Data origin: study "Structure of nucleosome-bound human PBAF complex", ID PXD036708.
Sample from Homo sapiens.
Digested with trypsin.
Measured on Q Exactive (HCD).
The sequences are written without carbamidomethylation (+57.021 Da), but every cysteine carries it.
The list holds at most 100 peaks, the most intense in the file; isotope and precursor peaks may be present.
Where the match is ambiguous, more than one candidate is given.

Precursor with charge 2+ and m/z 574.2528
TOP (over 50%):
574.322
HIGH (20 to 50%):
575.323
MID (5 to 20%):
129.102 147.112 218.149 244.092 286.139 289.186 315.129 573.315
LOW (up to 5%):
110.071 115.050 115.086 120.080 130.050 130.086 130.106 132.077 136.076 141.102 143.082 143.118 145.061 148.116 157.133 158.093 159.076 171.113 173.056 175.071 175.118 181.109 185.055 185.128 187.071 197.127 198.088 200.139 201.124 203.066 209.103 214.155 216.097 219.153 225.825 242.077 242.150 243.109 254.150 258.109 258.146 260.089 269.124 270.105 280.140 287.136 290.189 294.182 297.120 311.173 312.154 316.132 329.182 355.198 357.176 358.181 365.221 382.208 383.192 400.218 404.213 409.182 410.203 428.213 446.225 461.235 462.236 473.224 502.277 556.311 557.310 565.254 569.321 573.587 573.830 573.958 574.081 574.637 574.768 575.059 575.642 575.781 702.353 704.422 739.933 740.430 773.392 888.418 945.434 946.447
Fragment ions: y(1) +K 147.112; y(2) +F 294.182; y(3) +A 365.221; y(4) +H 502.277; y(6) +EA 702.353; y(7) +A 773.392; y(8) +D 888.418; y(9) +G 945.434; y(9)^2 473.224; b(2) +DS 203.066; b(3) +G 260.089; y(1)-H2O 129.102; y(1)-NH3 130.086; b(2)-H2O 185.055; b(3)-H2O 242.077; a(2) 175.071; p-H2O^2 565.254; int(GDA) 244.092; int(AHA) 280.140; int(AEAH) 409.182; H immonium 110.071; F immonium 120.080; y(1)-H2O isotope 130.106; y(1) isotope 148.116
Best hit: DSGDAEAHAFK [0.99]
Modifications: none; Mass error: -2.7 ppm; Protein match: Bromodomain-containing protein 7 (BRD7, Q9NPI1); Residues: 278-288; Organism: Homo sapiens; Measured neutral mass: 1146.491 Da; Cleavage: one end was not made by the enzyme